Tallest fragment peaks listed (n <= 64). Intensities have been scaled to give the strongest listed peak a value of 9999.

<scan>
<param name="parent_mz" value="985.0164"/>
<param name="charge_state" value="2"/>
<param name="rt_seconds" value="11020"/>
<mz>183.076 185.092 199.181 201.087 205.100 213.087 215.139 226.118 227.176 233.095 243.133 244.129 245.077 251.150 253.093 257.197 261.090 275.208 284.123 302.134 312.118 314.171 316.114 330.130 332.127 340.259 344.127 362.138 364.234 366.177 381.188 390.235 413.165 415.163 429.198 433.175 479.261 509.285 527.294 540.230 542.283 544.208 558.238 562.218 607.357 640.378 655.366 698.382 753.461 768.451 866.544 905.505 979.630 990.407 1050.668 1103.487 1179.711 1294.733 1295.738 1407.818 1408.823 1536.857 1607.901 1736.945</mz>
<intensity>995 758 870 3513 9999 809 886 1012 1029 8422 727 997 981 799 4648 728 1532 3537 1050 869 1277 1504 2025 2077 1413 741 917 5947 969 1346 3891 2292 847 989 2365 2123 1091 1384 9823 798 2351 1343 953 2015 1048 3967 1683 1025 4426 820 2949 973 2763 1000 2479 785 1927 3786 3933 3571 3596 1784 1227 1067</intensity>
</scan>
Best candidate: TMEAELDEALILIHDKK (confidence 99%)
Modifications: none
Molecular formula: C86H145N21O29S
Theoretical neutral mass: 1968.0238 Da
Intensity explained: 89%
Bond coverage: 14 of 16
Protein: Chaperonin GroEL (groEL, Q8KF02)
Protein's organism: Chlorobaculum tepidum
Specificity: one end was not made by the enzyme
Residues whose order the peaks leave open: T1-M2
What each peak is:
mz,ion
183.076,int EA-H2O
199.181,int LI-CO
201.087,int EA
205.100,a2
215.139,int EL-CO
227.176,int LI
233.095,b2
243.133,int EL
244.129,int DK
245.077,int DE
251.150,int IH
253.093,int HD
257.197,y2-H2O
261.090,int ME
275.208,y2
312.118,int EAE-H2O
314.171,int AEL
316.114,int DEA
330.130,int EAE
332.127,int MEA
340.259,int LIL
344.127,b3-H2O
362.138,b3
364.234,int LIH
366.177,int IHD
381.188,int HDK
390.235,y3
415.163,b4-H2O
429.198,int AELD
433.175,b4
479.261,int LIHD
509.285,y4-H2O
527.294,y4
544.208,b5-H2O
562.218,b5
640.378,y5
753.461,y6
866.544,y7
979.630,y8
990.407,b9
1050.668,y9
1103.487,b10
1179.711,y10
1294.733,y11
1295.738,y11 M+1
1407.818,y12
1408.823,y12 M+1
1536.857,y13
1607.901,y14
1736.945,y15

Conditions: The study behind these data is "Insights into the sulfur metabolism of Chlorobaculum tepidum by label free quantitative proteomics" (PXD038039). Taxonomy: Chlorobaculum tepidum TLS. Cleavage enzyme: trypsin. Fragmentation | HCD.